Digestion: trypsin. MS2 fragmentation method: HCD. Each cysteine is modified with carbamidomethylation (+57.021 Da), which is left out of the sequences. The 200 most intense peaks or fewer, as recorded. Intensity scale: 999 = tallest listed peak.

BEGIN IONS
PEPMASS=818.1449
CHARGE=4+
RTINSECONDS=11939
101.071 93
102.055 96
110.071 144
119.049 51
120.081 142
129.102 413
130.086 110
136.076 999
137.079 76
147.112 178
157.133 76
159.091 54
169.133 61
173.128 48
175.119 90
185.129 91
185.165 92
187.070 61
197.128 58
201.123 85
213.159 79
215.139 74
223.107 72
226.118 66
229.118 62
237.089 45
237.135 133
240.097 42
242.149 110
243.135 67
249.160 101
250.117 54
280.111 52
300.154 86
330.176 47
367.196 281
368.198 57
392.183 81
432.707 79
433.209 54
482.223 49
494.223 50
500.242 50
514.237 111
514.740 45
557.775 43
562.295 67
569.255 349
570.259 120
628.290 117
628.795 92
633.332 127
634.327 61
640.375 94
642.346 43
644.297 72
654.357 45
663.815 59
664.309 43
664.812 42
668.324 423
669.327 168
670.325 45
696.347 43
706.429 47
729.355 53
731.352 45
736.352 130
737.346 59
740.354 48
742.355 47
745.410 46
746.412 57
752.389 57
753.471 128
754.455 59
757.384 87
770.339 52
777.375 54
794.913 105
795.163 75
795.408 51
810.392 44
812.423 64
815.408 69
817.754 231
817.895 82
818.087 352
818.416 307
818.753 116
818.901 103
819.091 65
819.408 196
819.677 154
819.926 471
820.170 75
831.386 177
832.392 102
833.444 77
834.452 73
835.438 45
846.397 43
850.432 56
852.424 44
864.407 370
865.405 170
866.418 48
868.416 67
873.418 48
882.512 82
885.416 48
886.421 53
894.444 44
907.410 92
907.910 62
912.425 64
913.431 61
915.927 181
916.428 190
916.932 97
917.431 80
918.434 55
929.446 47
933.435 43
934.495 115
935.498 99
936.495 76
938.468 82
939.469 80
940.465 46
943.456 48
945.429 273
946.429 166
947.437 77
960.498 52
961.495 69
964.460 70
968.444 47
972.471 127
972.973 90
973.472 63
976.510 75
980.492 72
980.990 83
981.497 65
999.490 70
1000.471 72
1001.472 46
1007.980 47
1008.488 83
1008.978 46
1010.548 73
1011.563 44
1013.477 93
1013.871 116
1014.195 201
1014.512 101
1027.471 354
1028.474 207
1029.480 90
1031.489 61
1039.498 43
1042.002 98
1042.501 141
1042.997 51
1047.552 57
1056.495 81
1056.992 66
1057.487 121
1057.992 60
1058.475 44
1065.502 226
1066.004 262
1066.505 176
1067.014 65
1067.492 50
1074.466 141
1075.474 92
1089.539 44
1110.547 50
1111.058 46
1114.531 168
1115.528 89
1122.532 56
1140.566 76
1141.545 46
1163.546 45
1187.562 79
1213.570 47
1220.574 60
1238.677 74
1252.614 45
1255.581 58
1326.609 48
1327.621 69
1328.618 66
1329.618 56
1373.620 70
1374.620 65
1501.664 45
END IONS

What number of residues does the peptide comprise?
Peptide length = 28 residues.

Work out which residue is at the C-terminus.
K, lysine.

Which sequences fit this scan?
YSDKELQYIDAISNKQGELENYVSDGYK, probability 0.99

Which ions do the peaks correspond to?
immonium Q 101.071
immonium E 102.055
y1-18 129.102
y1-17 130.086
immonium Y 136.076
immonium Y iso1 137.079
y1 147.112
int AI-28 157.133
int IS-28 173.128
int AI 185.129
int DA 187.070
int IS 201.123
int EL-28 215.139
a2 223.107
int ID 229.118
int LQ 242.149
int EL 243.135
int IDA 300.154
int SNK 330.176
y3 367.196
y3 iso1 368.198
int YID 392.183
b7^2 432.707
b7^2 iso1 433.209
y4 482.223
b4 494.223
b8^2 514.237
b8^2 iso1 514.740
y5 569.255
y5 iso1 570.259
b10^2 628.290
b10^2 iso1 628.795
b11^2 663.815
y6 668.324
y6 iso1 669.327
y6 iso2 670.325
b6 736.352
y27^4 777.375
y7 831.386
y7 iso1 832.392
b7-18 846.397
b7 864.407
b7 iso1 865.405
y16-17^2 907.410
y16-17^2 iso1 907.910
y16^2 915.927
y16^2 iso1 916.428
y16^2 iso2 916.932
y16^2 iso3 917.431
y8 945.429
y8 iso1 946.429
y8 iso2 947.437
y17^2 972.471
y17^2 iso1 972.973
y17^2 iso2 973.472
y18^2 1007.980
y18^2 iso1 1008.488
b8 1027.471
b8 iso1 1028.474
b8 iso2 1029.480
b18^2 1042.002
b18^2 iso1 1042.501
b18^2 iso2 1042.997
y19-18^2 1056.495
y19-18^2 iso1 1056.992
y19-18^2 iso2 1057.487
y19-18^2 iso3 1057.992
y19^2 1065.502
y19^2 iso1 1066.004
y19^2 iso2 1066.505
y19^2 iso3 1067.014
y9 1074.466
y9 iso1 1075.474
b19-18^2 1089.539
y10 1187.562
b10 1255.581
b11 1326.609
b11 iso1 1327.621
b11 iso2 1328.618
b11 iso3 1329.618
y12 1373.620
y12 iso1 1374.620